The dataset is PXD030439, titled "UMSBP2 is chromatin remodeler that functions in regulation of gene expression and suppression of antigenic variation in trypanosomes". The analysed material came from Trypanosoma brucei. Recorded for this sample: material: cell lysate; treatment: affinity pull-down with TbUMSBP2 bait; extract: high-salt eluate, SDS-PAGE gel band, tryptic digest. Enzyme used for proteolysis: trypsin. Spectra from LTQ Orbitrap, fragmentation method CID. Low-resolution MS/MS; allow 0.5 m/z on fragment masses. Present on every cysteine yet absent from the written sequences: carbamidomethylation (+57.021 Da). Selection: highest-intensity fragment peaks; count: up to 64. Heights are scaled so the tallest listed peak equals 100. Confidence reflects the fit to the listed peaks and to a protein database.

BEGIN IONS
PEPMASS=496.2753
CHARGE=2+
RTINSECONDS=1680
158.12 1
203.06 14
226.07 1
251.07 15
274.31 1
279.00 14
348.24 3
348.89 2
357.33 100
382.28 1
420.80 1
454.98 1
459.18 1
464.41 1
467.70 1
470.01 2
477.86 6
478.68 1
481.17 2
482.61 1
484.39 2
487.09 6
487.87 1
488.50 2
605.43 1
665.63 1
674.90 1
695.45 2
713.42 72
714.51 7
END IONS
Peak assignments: a2 (251.07), b2 (279.00), a3 (348.24), y6^2+ (357.33), y4 (488.50), y6 (713.42), y6 M+1 (714.51)
Potential peptides:
1) FMPQTLVR, probability 0.95
Modifications: none; Formula: C45H74N12O11S; Monoisotopic mass: 990.5321 Da; Precursor mass error: +4.0 ppm; Intensity explained: 80%; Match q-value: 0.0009; Observed mass: 990.536 Da; Order taken from the database: F1-M2, P3-Q4, T5-R8